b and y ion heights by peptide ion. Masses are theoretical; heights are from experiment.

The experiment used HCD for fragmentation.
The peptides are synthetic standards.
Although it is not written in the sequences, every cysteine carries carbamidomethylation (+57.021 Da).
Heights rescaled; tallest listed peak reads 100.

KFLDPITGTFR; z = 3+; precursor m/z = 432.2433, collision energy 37
175.119 ... 24% y1
276.171 ... 4% b2
322.187 ... 7% y2
389.255 ... 37% b3
423.235 ... 8% y3
480.257 ... 39% y4
504.282 ... 48% b4
581.304 ... 100% y5
601.334 ... 16% b5
694.388 ... 3% y6
714.419 ... 4% b6

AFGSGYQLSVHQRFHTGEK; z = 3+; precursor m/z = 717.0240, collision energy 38
147.113 ... 60% y1
219.113 ... 89% b2
276.134 ... 24% b3
333.177 ... 41% y3
434.225 ... 98% y4
571.283 ... 31% y5
663.339 ... 36% y11 2+
719.881 ... 50% y12 2+
865.442 ... 45% y14 2+
874.453 ... 45% y7
965.980 ... 54% y17 2+
1002.512 ... 55% y8
1139.570 ... 100% y9
1325.671 ... 50% y11
1438.755 ... 32% y12

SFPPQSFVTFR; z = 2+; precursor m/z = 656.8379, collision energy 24
175.119 ... 1% y1
235.108 ... 2% b2
322.187 ... 1% y2
332.160 ... 1% b3
423.235 ... 1% y3
429.213 ... 1% b4
491.261 ... 1% y8 2+
522.303 ... 1% y4
539.788 ... 100% y9 2+
557.272 ... 1% b5
613.322 ... 1% y10 2+
669.372 ... 1% y5
756.404 ... 1% y6
884.462 ... 1% y7
890.441 ... 1% b8
981.515 ... 5% y8
1078.568 ... 5% y9

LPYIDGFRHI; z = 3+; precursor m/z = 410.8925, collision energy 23
132.102 ... 2% y1
211.144 ... 5% b2
269.161 ... 1% y2
315.180 ... 10% y5 2+
372.693 ... 3% y6 2+
374.207 ... 4% b3
425.262 ... 2% y3
429.235 ... 10% y7 2+
510.767 ... 34% y8 2+
550.288 ... 6% b9 2+
559.293 ... 100% y9 2+
572.330 ... 1% y4
602.318 ... 1% b5
629.352 ... 10% y5
744.379 ... 22% y6
857.463 ... 16% y7
962.509 ... 1% b8
1020.526 ... 5% y8

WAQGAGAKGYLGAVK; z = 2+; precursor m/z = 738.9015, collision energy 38
147.113 ... 100% y1
246.181 ... 55% y2
258.124 ... 73% b2
317.218 ... 17% y3
374.240 ... 52% y4
386.182 ... 26% b3
443.204 ... 6% b4
487.324 ... 40% y5
546.314 ... 17% y12 2+
610.343 ... 14% y13 2+
645.862 ... 15% y14 2+
650.387 ... 19% y6
707.409 ... 82% y7
827.416 ... 4% b9
835.504 ... 38% y8
906.541 ... 15% y9
963.562 ... 42% y10
1034.599 ... 20% y11
1091.621 ... 53% y12
1290.716 ... 5% y14

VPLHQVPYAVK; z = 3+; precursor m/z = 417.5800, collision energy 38
147.113 ... 100% y1
197.128 ... 13% b2
246.181 ... 55% y2
288.169 ... 16% b5 2+
289.171 ... 20% y5 2+
310.213 ... 1% b3
317.218 ... 51% y3
337.703 ... 1% b6 2+
386.229 ... 1% b7 2+
447.271 ... 11% b4
471.264 ... 29% y8 2+
480.282 ... 26% y4
527.806 ... 2% y9 2+
575.330 ... 43% b5
576.332 ... 16% y10 2+
577.334 ... 81% y5
674.398 ... 4% b6
676.403 ... 15% y6
804.461 ... 9% y7
934.515 ... 1% b8
941.520 ... 5% y8
1005.552 ... 1% b9
1054.604 ... 1% y9

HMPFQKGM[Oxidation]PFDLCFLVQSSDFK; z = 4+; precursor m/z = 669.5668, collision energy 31
147.113 ... 29% y1
269.107 ... 77% b2
294.181 ... 40% y2
405.703 ... 9% y7 2+
409.208 ... 6% y3
444.867 ... 6% b11 3+
482.562 ... 5% b12 3+
487.223 ... 8% b8 2+
496.240 ... 16% y4
513.228 ... 11% b4
583.272 ... 61% y5
609.283 ... 7% b10 2+
641.286 ... 14% b5
666.797 ... 53% b11 2+
711.331 ... 85% y6
723.339 ... 41% b12 2+
803.354 ... 60% b13 2+
810.399 ... 100% y7
876.888 ... 46% b14 2+
923.483 ... 36% y8
933.430 ... 17% b15 2+